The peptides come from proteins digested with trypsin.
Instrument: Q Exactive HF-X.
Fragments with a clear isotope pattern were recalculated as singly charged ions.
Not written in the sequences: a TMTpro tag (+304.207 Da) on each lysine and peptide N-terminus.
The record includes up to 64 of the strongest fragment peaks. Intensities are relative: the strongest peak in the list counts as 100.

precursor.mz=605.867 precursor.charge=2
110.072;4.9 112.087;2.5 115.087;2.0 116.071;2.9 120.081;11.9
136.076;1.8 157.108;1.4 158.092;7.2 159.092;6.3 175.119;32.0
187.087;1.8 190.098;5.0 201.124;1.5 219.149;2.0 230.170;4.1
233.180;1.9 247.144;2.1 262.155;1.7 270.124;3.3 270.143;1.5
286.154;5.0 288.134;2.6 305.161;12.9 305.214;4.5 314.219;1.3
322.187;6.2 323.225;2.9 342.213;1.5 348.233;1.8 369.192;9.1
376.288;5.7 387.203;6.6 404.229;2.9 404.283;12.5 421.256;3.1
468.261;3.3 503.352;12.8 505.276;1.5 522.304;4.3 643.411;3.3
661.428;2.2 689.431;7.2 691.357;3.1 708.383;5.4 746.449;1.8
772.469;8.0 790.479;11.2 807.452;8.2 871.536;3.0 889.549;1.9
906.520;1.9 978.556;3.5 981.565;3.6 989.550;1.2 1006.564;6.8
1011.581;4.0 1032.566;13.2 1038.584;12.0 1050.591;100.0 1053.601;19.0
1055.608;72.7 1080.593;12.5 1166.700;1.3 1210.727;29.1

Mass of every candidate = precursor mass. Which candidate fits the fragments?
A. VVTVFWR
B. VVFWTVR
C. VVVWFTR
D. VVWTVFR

Answer: D
Per candidate, the matched b and y ions number 6 for A, 6 for B, 7 for C and 12 for D.

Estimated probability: 99%
Labelled peaks: 175.119 is y1 +R | 322.187 is y2 +F | 421.256 is y3 +V | 522.304 is y4 +T | 708.383 is y5 +W | 807.452 is y6 +V | 404.229 is y6^2 | 404.283 is b1 +V | 503.352 is b2 +V | 689.431 is b3 +W | 790.479 is b4 +T | 889.549 is b5 +V | 157.108 is y1-H2O | 158.092 is y1-NH3 | 305.161 is y2-NH3 | 505.276 is y4-NH3 | 691.357 is y5-NH3 | 772.469 is b4-H2O | 871.536 is b5-H2O | 376.288 is a1 | 1210.727 is prec | 369.192 is internal VWT-H2O | 387.203 is internal VWT | 112.087 is immonium R-NH3 | 120.081 is immonium F | 159.092 is immonium W | 305.214 is cleaved tag